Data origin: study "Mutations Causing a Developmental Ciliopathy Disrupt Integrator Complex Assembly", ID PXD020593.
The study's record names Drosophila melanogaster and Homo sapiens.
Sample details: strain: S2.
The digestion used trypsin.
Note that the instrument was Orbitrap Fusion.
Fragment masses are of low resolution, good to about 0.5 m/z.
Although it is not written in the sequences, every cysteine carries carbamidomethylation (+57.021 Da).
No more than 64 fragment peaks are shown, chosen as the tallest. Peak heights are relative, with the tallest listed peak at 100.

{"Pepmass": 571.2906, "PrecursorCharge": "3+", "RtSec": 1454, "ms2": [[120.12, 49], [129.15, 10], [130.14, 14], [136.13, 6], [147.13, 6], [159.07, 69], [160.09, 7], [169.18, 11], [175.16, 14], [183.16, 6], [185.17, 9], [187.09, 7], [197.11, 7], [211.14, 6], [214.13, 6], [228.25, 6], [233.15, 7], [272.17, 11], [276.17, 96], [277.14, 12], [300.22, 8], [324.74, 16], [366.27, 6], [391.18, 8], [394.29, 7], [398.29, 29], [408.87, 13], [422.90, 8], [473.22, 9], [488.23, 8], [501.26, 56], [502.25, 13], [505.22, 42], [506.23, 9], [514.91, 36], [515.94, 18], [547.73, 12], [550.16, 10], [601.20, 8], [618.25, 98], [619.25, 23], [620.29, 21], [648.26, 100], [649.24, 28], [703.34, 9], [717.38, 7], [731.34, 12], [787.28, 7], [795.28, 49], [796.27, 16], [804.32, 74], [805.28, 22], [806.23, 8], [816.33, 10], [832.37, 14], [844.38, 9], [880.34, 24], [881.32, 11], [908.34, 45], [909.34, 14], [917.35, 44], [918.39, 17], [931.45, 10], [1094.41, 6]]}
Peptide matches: {"RATTAFM(+15.99)LWLNDTR": 0.99}
PTMs: oxidation on M7
Formula: C75H118N22O22S
Calculated mass: 1710.8512 Da
Error: -0.7 ppm
Cleavages seen: 10 of 13
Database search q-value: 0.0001
Protein's organism: Drosophila melanogaster
Peaks accounted for: y1 175.16 | y2 276.17 | y3 391.18 | y4 505.22 | y5 618.25 | y6 804.32 | y7 917.35 | b2 228.25 | b5 501.26 | b6 648.26 | b6(2+) 324.74 | b7 795.28 | b7(2+) 398.29 | b8 908.34 | b9 1094.41 | b9(2+) 547.73 | y4-17 488.23 | y5-17 601.20 | y6-17 787.28 | b2-17 211.14 | a1 129.15 | a5 473.22 | immonium F 120.12 | immonium W 159.07 | b5+i 502.25 | y4+i 506.23 | y5+i 619.25 | b6+i 649.24 | b7+i 796.27 | y6+i 805.28 | b8+i 909.34 | y7+i 918.39